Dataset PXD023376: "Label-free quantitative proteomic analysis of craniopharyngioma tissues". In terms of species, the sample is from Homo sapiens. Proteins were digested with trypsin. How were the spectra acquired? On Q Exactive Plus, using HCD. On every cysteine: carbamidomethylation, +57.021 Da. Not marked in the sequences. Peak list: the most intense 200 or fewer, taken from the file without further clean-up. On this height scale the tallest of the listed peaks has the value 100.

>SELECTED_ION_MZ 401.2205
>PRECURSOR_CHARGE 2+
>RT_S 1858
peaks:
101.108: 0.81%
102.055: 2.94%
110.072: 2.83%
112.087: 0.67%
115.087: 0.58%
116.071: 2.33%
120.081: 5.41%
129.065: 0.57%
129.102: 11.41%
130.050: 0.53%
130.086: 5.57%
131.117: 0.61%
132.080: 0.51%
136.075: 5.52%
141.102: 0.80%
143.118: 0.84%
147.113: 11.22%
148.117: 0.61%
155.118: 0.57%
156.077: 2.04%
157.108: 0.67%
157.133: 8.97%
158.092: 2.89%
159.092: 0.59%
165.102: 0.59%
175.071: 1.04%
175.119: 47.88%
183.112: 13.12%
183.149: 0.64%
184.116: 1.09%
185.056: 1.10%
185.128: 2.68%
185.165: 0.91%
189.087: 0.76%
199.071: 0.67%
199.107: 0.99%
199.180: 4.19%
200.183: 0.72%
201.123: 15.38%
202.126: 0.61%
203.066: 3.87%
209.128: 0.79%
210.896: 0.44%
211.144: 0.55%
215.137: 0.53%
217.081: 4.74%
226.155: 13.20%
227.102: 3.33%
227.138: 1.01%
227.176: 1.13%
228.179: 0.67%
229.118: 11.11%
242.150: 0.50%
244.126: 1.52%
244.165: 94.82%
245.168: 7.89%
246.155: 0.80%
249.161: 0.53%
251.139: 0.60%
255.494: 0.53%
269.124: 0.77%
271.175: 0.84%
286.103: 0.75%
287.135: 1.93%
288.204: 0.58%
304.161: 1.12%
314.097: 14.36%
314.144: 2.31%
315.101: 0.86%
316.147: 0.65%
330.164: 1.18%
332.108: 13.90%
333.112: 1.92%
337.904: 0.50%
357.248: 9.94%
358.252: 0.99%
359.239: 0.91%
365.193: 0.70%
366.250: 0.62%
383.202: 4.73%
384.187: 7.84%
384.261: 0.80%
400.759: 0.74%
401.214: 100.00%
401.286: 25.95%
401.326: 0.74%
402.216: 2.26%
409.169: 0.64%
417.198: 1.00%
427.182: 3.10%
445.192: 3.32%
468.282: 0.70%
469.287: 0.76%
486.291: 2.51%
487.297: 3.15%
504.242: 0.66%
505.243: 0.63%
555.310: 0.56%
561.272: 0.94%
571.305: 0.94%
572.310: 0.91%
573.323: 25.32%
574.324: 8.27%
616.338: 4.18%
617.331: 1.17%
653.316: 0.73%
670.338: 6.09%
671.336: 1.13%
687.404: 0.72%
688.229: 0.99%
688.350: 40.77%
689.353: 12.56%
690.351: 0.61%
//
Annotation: 147.113 is y_1 | 244.165 is y_2 | 357.248 is y_3 | 486.291 is y_4 | 573.323 is y_5 | 229.118 is b_2 | 316.147 is b_3 | 445.192 is b_4 | 129.102 is y_1-H2O | 130.086 is y_1-NH3 | 226.155 is y_2-H2O | 227.138 is y_2-NH3 | 468.282 is y_4-H2O | 555.310 is y_5-H2O | 427.182 is b_4-H2O | 201.123 is a_2 | 417.198 is a_4 | 183.149 is int LP-CO | 189.087 is int SE-CO | 199.071 is int SE-H2O | 211.144 is int LP | 217.081 is int SE | 330.164 is int LSE | 101.108 is Imm-K | 102.055 is Imm-E | 148.117 is y_1 13C | 202.126 is a_2 13C | 245.168 is y_2 13C | 358.252 is y_3 13C | 574.324 is y_5 13C
Leading candidate: DLSELPK
Estimated probability: 95%
Formula: C35H60N8O13
Precursor error: -1.9 ppm
Bond coverage: 5 of 6
Order not fixed by the main ion series: D1-L2